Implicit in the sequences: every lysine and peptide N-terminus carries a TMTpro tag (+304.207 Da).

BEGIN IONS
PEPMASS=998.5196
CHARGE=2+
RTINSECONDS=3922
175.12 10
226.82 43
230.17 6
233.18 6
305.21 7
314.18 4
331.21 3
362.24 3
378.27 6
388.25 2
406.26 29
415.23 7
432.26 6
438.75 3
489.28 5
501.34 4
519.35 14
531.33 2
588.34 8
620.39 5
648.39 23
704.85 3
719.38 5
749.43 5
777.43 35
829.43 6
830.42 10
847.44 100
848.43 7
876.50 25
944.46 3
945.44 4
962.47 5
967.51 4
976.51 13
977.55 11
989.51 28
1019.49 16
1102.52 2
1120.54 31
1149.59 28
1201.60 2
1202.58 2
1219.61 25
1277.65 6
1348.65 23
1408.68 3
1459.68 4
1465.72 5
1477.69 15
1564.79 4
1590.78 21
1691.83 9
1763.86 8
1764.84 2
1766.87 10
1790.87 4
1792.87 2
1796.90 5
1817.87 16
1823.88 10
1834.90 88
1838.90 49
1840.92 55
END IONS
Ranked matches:
- TLEEVTGDQMGVTGVR (confident, 99%)
Elemental formula: C77[13C]7H143N21[15N]2O30S; Neutral mass: 1995.025 Da
What each peak is: y1 = 175.12, intact tag = 305.21, y3-NH3 = 314.18, y3 = 331.21, a1 = 378.27, b1 = 406.26, y4-NH3 = 415.23, y4 = 432.26, b2-H2O = 501.34, b2 = 519.35, y5 = 531.33, y6 = 588.34, a3 = 620.39, b3 = 648.39, y7 = 719.38, a4 = 749.43, b4 = 777.43, y8-H2O = 829.43, y8-NH3 = 830.42, y8 = 847.44, b5 = 876.50, y9-H2O = 944.46, y9-NH3 = 945.44, y9 = 962.47, b6 = 977.55, precursor-H2O^2+ = 989.51, y10 = 1019.49, y11-H2O = 1102.52, y11 = 1120.54, b8 = 1149.59, y12-H2O = 1201.60, y12-NH3 = 1202.58, y12 = 1219.61, b9 = 1277.65, y13 = 1348.65, b10 = 1408.68, y14-H2O = 1459.68, b11 = 1465.72, y14 = 1477.69, b12 = 1564.79, y15 = 1590.78

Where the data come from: Protein cleavage by trypsin. Instrument: Orbitrap Fusion Lumos.